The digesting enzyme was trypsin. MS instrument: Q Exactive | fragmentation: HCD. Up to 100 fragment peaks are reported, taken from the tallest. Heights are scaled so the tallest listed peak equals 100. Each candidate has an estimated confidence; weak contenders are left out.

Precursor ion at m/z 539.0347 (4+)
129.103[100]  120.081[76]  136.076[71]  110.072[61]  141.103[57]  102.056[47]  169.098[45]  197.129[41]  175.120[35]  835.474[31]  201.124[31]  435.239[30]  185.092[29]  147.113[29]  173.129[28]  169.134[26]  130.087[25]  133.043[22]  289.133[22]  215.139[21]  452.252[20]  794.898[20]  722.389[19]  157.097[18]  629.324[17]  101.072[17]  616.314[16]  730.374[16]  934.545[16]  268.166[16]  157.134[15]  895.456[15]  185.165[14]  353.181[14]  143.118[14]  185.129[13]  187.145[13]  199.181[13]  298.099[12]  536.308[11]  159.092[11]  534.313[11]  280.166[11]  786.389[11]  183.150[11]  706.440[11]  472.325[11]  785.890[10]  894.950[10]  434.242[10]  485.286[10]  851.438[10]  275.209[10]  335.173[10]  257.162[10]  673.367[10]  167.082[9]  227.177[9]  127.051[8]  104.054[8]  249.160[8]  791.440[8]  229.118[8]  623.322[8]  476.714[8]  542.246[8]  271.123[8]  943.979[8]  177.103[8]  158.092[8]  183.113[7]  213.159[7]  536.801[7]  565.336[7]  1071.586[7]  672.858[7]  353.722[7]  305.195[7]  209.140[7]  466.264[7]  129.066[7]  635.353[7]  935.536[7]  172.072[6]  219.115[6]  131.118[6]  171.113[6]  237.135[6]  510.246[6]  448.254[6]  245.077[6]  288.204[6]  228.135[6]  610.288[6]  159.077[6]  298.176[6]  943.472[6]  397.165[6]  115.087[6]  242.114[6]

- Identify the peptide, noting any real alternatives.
    VPAPSIEDIC(cam)HVLSTVC(cam)KK (prob. 0.99)

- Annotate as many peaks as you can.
  y1 = 147.113, y2 = 275.209, y3 = 435.239, y4 = 534.313, y5 = 635.353, y6 = 722.389, y7 = 835.474, y8 = 934.545, y9 = 1071.586, y9++ = 536.308, y10++ = 616.314, y11++ = 672.858, y12++ = 730.374, y13++ = 794.898, y14++ = 851.438, y15++ = 894.950, y16++ = 943.472, y16+++ = 629.324, b2 = 197.129, b3 = 268.166, b5 = 452.252, b6 = 565.336, b11++ = 610.288, y1-H2O = 129.103, y1-NH3 = 130.087, y6-NH3++ = 353.181, y13-H2O++ = 785.890, y13-NH3++ = 786.389, b5-H2O = 434.242, a2 = 169.134, internal PSI-H2O = 280.166, internal PSI = 298.176, internal C(cam)HV = 397.165, internal PAPSI = 466.264, internal PSIED = 542.246, immonium E = 102.056, immonium H = 110.072, immonium C(cam) = 133.043, y15++ iso1 = 895.456, y16++ iso1 = 943.979

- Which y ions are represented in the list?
  y1, y2, y3, y4, y5, y6, y7, y8, y9, y10, y11, y12, y13, y14, y15 and y16.

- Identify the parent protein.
  Replication factor C subunit 3 (RFC3, P40938, Homo sapiens), residues 184 to 202.

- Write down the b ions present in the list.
  b2, b3, b5, b6 and b11.